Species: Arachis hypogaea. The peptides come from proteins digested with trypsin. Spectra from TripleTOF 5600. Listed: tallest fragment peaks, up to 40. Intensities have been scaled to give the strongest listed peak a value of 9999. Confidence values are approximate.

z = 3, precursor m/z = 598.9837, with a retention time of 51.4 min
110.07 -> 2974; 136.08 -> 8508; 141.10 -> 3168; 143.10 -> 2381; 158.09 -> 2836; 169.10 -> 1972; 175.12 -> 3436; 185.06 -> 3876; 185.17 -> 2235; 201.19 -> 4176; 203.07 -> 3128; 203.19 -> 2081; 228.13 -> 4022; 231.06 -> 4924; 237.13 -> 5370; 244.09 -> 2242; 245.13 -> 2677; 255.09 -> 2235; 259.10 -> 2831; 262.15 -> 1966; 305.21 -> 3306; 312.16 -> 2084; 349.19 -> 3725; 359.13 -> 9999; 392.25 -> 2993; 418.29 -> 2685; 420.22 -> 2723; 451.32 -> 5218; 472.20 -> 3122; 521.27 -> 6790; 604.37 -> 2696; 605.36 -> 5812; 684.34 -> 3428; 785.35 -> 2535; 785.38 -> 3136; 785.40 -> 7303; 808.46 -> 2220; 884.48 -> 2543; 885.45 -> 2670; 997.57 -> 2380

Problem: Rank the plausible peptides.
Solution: DDQILNVLVTYTASSR
Estimated probability: 0.99

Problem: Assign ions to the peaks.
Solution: 136.08 [Y immonium] | 158.09 [y1-NH3+] | 175.12 [y1+] | 203.07 [a2+] | 231.06 [b2+] | 245.13 [y2-NH3+] | 262.15 [y2+] | 349.19 [y3+] | 359.13 [b3+] | 420.22 [y4+] | 472.20 [b4+] | 521.27 [y5+] | 684.34 [y6+] | 785.38 [y7+]

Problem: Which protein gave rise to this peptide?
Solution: Legume lectin domain-containing protein (Ahy_A09g041451, A0A445BCT0), residues 188 to 203 (other genes whose proteins hold it: 1).

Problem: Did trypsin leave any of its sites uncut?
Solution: Zero.

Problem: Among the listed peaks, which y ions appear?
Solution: y1, y2, y3, y4, y5, y6 and y7.

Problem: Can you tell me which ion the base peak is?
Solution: The peak at m/z 359.13 is the ion b3+, which here means the first 3 residues (DDQ), charge 1+.